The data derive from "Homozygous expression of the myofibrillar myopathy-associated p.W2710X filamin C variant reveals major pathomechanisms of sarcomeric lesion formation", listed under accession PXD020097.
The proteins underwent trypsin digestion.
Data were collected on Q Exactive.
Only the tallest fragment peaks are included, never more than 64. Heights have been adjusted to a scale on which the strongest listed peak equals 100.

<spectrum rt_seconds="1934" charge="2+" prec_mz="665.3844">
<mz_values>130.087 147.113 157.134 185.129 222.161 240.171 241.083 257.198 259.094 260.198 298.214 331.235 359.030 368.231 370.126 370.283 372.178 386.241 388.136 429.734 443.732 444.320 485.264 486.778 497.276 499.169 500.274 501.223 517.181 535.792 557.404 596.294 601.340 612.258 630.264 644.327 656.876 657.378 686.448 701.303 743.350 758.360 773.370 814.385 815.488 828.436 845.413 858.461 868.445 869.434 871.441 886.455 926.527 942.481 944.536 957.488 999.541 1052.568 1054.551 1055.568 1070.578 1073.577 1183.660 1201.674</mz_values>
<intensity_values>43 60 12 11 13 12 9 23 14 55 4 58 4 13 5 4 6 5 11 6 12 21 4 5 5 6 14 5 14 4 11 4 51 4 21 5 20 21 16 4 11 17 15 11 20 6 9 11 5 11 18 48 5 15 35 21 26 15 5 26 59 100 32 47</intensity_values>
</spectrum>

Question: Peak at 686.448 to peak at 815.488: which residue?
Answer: The gap equals 129.040 and corresponds to glutamate (E), which has a residue mass of 129.043.

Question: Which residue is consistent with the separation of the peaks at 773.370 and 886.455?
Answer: Observed difference: 113.085. Matching residue: leucine or isoleucine (L/I). Residue mass: 113.084.

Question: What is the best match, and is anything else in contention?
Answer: KKEEEELIALK
How sure: secure

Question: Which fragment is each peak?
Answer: 130.09 -> y1-NH3, 147.11 -> y1, 157.13 -> int. IA-CO, 185.13 -> int. IA, 240.17 -> b2-NH3, 241.08 -> int. EE-H2O, 257.20 -> b2, 259.09 -> int. EE, 260.20 -> y2, 298.21 -> int. LIA, 331.24 -> y3, 368.23 -> b3-H2O, 370.13 -> int. EEE-H2O, 372.18 -> int. EEL, 386.24 -> b3, 388.14 -> int. EEE, 443.73 -> b7++, 444.32 -> y4, 485.26 -> int. EELI, 497.28 -> b4-H2O, 500.27 -> b8++, 501.22 -> int. EEEL, 517.18 -> int. EEEE, 535.79 -> b9++, 557.40 -> y5, 601.34 -> y10++, 644.33 -> b5, 656.88 -> parent-NH3++, 657.38 -> parent-NH3++ M+1, 686.45 -> y6, 773.37 -> b6, 815.49 -> y7, 858.46 -> a7, 868.45 -> b7-H2O, 869.43 -> b7-NH3, 886.46 -> b7, 926.53 -> y8-H2O, 944.54 -> y8, 999.54 -> b8, 1052.57 -> b9-H2O, 1055.57 -> y9-H2O, 1070.58 -> b9, 1073.58 -> y9, 1183.66 -> b10, 1201.67 -> y10

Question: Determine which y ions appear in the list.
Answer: y1, y2, y3, y4, y5, y6, y7, y8, y9 and y10.

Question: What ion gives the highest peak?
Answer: What appears at m/z 1073.577 is y9, namely the last 9 residues (EEEELIALK), charge 1+.

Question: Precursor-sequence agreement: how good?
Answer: The m/z should be 665.3848 in theory, so the error is -0.7 ppm.